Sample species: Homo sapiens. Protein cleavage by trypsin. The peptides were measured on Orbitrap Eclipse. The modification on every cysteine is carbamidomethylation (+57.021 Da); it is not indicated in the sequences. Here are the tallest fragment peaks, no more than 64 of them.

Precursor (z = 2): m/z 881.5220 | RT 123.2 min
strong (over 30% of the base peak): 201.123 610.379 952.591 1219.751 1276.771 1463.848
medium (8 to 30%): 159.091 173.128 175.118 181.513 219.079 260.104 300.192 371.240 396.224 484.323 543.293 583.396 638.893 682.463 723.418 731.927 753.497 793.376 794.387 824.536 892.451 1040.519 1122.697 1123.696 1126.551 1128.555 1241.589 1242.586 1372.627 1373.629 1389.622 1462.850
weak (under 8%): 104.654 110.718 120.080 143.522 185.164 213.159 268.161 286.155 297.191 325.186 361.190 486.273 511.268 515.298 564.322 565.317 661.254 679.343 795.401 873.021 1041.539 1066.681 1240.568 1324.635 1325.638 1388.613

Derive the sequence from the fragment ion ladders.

From precursor m/z 881.5220 and charge 2+, the neutral mass comes to 1761.029 Da.

y ladder (C-terminus first), start = water + proton (19.018):
y1 175.118: +156.100 = R
y3 371.240: +196.122 = perhaps P + V (order unknown)
y4 484.323: +113.083 = L/I
y5 583.396: +99.073 = V
y6 682.463: +99.067 = V
y7 753.497: +71.034 = A
y8 824.536: +71.039 = A
y9 952.591: +128.055 = Q
y11 1122.697: +170.106 = perhaps A + V, or G + L/I (order unknown)
y12 1219.751: +97.054 = P
y13 1276.771: +57.020 = G
y14 1462.850: +186.079 = W
MH+ minus the last y ion: 299.19 = an unresolved gap

b ladder, read from the N-terminal end, beginning with a proton (1.007):
b2 201.123: +200.116 = perhaps L/I + S, or T + V (order unknown)
b3 300.192: +99.069 = V
b4 486.273: +186.081 = W
b5 543.293: +57.020 = G

Putting the steps together: (200.116 Da)VWGP(170.106 Da)QAAVVL(196.122 Da)R. This is not a full sequence. Any L could be I.

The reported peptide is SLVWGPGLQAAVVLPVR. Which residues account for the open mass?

200.116 Da is SL, whose residues add up to 200.116.
170.106 Da is GL, whose residues add up to 170.106.
196.122 Da is PV, whose residues add up to 196.121.
Calculated mass 1761.030 Da; observed 1761.029 Da.

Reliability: very strong
Peak labels:
  159.091 W immonium
  173.128 a2
  175.118 y1
  185.164 int. LV-CO
  201.123 b2
  213.159 int. LV
  286.155 int. VW
  300.192 b3
  325.186 int. GPGL
  371.240 y3
  396.224 int. PGLQ
  484.323 y4
  486.273 b4
  515.298 a5
  543.293 b5
  583.396 y5
  610.379 y12++
  638.893 y13++
  682.463 y6
  723.418 y14-NH3++
  731.927 y14++
  753.497 y7
  824.536 y8
  952.591 y9
  1122.697 y11
  1123.696 y11 isotope
  1219.751 y12
  1276.771 y13
  1462.850 y14
  1463.848 y14 isotope